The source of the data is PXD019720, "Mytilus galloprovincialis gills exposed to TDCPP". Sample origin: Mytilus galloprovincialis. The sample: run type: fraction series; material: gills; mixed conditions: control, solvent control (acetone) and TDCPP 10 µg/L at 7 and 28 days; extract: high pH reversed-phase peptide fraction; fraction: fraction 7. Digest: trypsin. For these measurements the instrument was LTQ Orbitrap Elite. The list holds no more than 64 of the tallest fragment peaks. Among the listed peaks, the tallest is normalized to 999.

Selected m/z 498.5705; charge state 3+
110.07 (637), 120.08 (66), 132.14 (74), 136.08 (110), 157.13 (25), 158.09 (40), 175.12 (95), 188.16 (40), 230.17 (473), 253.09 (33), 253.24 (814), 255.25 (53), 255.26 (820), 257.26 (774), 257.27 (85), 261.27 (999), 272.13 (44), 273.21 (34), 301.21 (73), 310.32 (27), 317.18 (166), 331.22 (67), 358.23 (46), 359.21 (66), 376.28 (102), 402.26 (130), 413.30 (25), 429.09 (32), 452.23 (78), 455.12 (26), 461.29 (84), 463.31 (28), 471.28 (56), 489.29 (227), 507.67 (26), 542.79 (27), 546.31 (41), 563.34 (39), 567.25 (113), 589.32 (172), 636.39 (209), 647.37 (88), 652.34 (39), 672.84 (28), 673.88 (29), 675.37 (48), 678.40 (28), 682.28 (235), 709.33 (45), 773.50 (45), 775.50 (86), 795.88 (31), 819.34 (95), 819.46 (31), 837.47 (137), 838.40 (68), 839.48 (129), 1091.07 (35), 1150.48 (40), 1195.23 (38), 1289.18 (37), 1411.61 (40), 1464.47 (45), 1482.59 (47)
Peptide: (tmt)-ATSWHDDYNR
Probability: 99%
Close rivals: n/a
Precursor mass error: -0.1 ppm
Matched intensity: 31%
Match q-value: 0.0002
Source protein: Dynein heavy chain, axonemal (MGAL_10B063052, A0A8B6HBF9)
Position in protein: 557-566
Organism: Mytilus galloprovincialis
Measured neutral mass: 1492.690 Da
Identified fragments: 175.12 y1 | 452.23 y3 | 567.25 y4 | 682.28 y5 | 819.34 y6 | 301.21 b1 | 402.26 b2 | 489.29 b3 | 675.37 b4 | 158.09 y1-NH3 | 272.13 y2-NH3 | 471.28 b3-H2O | 273.21 a1 | 461.29 a3 | 647.37 a4 | 110.07 immonium H | 136.08 immonium Y | 230.17 tag ion